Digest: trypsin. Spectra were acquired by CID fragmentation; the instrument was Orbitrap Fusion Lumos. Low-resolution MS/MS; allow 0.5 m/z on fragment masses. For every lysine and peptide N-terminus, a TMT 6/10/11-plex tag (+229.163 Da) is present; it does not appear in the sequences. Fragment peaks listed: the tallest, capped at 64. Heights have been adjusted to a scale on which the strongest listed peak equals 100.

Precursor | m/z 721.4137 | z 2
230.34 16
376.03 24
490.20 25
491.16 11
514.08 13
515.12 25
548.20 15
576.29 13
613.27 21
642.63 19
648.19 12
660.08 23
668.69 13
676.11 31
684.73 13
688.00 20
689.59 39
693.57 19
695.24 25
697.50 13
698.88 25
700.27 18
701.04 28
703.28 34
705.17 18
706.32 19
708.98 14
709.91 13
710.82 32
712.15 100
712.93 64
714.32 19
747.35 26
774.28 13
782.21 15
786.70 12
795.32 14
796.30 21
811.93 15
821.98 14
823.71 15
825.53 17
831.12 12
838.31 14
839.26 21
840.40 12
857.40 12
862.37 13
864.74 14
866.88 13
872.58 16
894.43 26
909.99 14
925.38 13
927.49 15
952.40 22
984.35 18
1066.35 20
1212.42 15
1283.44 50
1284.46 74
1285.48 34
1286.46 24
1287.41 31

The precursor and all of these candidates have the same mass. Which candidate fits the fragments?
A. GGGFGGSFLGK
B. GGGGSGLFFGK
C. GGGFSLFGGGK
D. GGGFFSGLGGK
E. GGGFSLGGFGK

Answer D: GGGFFSGLGGK. In terms of matched b and y ions, the counts are 5 for A, 5 for B, 6 for C, 11 for D and 5 for E.

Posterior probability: 98%
Fragment annotation:
  376.03 y1
  490.20 y3
  491.16 y3+i
  548.20 b4
  695.24 b5
  712.15 prec-18(2+)
  747.35 y6
  782.21 b6
  839.26 b7
  840.40 b7+i
  894.43 y7
  952.40 b8
  1066.35 b10